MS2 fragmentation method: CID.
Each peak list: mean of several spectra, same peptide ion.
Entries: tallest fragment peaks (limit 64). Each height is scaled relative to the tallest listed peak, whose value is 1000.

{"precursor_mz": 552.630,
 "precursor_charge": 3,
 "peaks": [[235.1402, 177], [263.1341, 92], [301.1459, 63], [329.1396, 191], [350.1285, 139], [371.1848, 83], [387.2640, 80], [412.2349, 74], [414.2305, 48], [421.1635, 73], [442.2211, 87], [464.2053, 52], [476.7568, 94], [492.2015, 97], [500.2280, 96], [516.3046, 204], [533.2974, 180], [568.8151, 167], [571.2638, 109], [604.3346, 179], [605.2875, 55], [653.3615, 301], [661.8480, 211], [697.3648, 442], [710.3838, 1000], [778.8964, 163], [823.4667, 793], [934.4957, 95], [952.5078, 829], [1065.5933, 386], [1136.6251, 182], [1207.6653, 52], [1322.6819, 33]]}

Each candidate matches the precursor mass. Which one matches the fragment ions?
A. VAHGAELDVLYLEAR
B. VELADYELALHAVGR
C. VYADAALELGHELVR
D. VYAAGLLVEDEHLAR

VYADAALELGHELVR, option C. Matching the b and y ions to the spectrum gives 1 for A, 1 for B, 19 for C and 5 for D.

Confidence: 99%
Marked peaks: 710.3838 is y6, 952.5078 is y8, 823.4667 is y7, 697.3648 is y13++, 1065.5933 is y9, 653.3615 is y5, 661.8480 is y12++, 516.3046 is y4, 329.1396 is internal ADAA, 1136.6251 is y10, 533.2974 is y9++, 604.3346 is y11++, 235.1402 is a2, 568.8151 is y10++, 778.8964 is y14++, 350.1285 is internal YAD, 934.4957 is y8-H2O, 476.7568 is y8++, 263.1341 is b2, 371.1848 is internal DAAL, 387.2640 is y3, 412.2349 is y7++, 421.1635 is internal YADA, 1207.6653 is y11, 1322.6819 is y12